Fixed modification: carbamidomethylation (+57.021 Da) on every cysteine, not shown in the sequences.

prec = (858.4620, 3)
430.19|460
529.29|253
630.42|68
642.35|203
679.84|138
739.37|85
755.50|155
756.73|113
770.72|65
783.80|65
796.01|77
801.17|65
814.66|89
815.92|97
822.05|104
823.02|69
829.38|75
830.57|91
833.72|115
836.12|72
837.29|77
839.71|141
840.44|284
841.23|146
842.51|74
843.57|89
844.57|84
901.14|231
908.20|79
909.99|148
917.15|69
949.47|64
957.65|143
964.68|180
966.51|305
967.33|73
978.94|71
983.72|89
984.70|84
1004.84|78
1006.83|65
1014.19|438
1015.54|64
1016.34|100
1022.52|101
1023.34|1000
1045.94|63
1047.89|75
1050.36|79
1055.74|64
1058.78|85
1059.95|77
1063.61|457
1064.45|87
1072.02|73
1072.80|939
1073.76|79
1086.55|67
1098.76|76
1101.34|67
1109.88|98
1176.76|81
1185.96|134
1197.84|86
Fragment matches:
430.19  y4
529.29  y5
642.35  y6
755.50  y7
1022.52  y18²⁺
909.99  b16²⁺
966.51  b17²⁺
1023.34  b18²⁺
1072.80  b19²⁺
1185.96  b21²⁺
679.84  b12-H2O²⁺
901.14  b16-H2O²⁺
957.65  b17-H2O²⁺
1063.61  b19-H2O²⁺
1176.76  b21-H2O²⁺ or b10
Top candidate: IGEETFRTLETVVDDILLVPEGK
P(correct): 99%
Modifications: none; Mass error: +0.2 ppm; Cleavages seen: 6 of 22; Protein match: L-threonine dehydratase biosynthetic IlvA (ilvA, P37946); Species: Bacillus subtilis; Measured neutral mass: 2572.364 Da; Stretches of unproven order: I1-T5, F6-I16, P20-E21, G22-K23

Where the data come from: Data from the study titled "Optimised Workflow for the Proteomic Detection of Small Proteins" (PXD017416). Organism(s): Bacillus subtilis subsp. subtilis str. 168. Sample conditions: strain: 168 trp+; material: cells (intracellular proteins); extract: Lys-C digest; method: LTQ Orbitrap Elite, CID. The method of fragmentation was CID. Fragment m/z values are accurate only to about 0.5.